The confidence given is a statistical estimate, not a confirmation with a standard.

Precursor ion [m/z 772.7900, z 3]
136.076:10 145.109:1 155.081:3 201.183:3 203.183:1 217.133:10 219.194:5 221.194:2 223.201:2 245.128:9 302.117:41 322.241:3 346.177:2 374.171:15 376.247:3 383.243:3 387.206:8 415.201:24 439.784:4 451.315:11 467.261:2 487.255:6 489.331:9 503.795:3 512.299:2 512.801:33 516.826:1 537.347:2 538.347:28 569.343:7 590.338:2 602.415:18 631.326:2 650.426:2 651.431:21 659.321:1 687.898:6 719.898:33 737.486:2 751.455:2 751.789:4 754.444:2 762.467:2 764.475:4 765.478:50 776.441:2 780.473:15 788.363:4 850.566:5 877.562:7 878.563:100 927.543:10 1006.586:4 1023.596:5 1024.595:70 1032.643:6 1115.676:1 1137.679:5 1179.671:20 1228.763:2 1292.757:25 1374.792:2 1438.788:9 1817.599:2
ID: [+304.2054]-ALLYIPGM[+15.9949]LPFELSK[+304.2054] (99%)
Error: +2.5 ppm
Bond coverage: 13 of 14
Observed mass: 2315.348 Da
Matched peaks:
136.076 10 immonium Y
145.109 1 unknown
155.081 3 internal-PG
201.183 3 unknown
203.183 1 unknown
217.133 10 internal-PF-CO
219.194 5 unknown
221.194 2 unknown
223.201 2 unknown
245.128 9 internal-PF
302.117 41 internal-PGM[+15.9949]
322.241 3 unknown
346.177 2 unknown
374.171 15 internal-PFE
376.247 3 b(1)
383.243 3 unknown
387.206 8 unknown
415.201 24 internal-IPGM[+15.9949]
439.784 4 unknown
451.315 11 y(1)
467.261 2 unknown
487.255 6 internal-LPFE
489.331 9 b(2)
503.795 3 y(6)-H2O 2+
512.299 2 unknown
512.801 33 y(6) 2+
516.826 1 unknown
537.347 2 unknown
538.347 28 y(2)
569.343 7 y(7) 2+
590.338 2 unknown
602.415 18 b(3)
631.326 2 unknown
650.426 2 unknown
651.431 21 y(3)
659.321 1 internal-PGM[+15.9949]LPF
687.898 6 y(10)-CH4SO 2+
719.898 33 y(10) 2+
737.486 2 a(4)
751.455 2 parent-CH4SO 3+
751.789 4 parent-CH4SO 3+ 13C
754.444 2 unknown
762.467 2 y(4)-H2O
764.475 4 unknown
765.478 50 b(4)
776.441 2 y(11) 2+
780.473 15 y(4)
788.363 4 unknown
850.566 5 a(5)
877.562 7 unknown
878.563 100 b(5)
927.543 10 y(5)
1006.586 4 y(6)-H2O
1023.596 5 unknown
1024.595 70 y(6)
1032.643 6 b(7)
1115.676 1 b(8)-CH4SO
1137.679 5 y(7)
1179.671 20 b(8)
1228.763 2 b(9)-CH4SO
1292.757 25 b(9)
1374.792 2 y(10)-CH4SO
1438.788 9 y(10)
1817.599 2 unknown

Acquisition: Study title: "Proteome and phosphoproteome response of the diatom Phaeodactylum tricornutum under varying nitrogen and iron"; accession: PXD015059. The sample comes from Phaeodactylum tricornutum. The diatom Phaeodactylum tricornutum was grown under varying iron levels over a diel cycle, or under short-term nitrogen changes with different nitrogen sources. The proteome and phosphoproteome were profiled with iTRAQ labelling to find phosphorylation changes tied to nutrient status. Sample conditions: material: cells; fraction: fraction 4. Spectra were acquired on LTQ Orbitrap Velos.